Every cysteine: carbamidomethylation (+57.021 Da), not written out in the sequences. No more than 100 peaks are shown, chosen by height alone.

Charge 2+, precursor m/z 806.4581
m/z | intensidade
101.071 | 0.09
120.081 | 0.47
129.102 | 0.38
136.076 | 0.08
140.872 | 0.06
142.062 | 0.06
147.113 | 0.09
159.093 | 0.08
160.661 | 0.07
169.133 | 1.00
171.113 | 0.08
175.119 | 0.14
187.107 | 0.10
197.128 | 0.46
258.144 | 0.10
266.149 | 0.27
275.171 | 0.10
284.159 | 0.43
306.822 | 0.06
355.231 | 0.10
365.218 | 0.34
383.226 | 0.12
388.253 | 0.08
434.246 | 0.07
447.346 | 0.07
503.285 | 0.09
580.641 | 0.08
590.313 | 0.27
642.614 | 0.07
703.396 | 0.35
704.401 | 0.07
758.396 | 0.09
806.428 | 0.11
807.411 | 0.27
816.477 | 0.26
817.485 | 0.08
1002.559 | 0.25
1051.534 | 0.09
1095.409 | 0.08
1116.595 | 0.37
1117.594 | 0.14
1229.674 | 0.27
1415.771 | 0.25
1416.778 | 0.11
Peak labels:
m/z 147.113: y1+ +K
m/z 275.171: y2+ +Q
m/z 388.253: y3+ +L
m/z 503.285: y4+ +D
m/z 590.313: y5+ +S
m/z 703.396: y6+ +L
m/z 816.477: y7+ +L
m/z 1002.559: y8+ +W
m/z 1116.595: y9+ +N
m/z 1229.674: y10+ +L
m/z 1415.771: y12+ +SV
m/z 197.128: b2+ +PV
m/z 284.159: b3+ +S
m/z 383.226: b4+ +V
m/z 129.102: y1-H2O+
m/z 258.144: y2-NH3+
m/z 266.149: b3-H2O+
m/z 365.218: b4-H2O+
m/z 169.133: a2+
m/z 355.231: a4+
m/z 187.107: VS internal
m/z 101.071: Q immonium
m/z 159.093: W immonium
m/z 704.401: y6+ isotope
m/z 817.485: y7+ isotope
m/z 1117.594: y9+ isotope
m/z 1416.778: y12+ isotope
Proposed peptide: PVSVLNWLLSDLQK (99%)
Calculated monoisotopic mass: 1610.9032 Da
Error: -1.0 ppm
Matched intensity: 76%
Bonds covered: 12 of 13
Protein match: A-kinase anchor protein 4 (AKAP4, Q5JQC9)
Taxon: Homo sapiens
Measured neutral mass: 1610.902 Da
Order not shown by the fragments: P1-V2

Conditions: Sample: Homo sapiens. The sample: material: ejaculated spermatozoa. Fragmentation technique: HCD.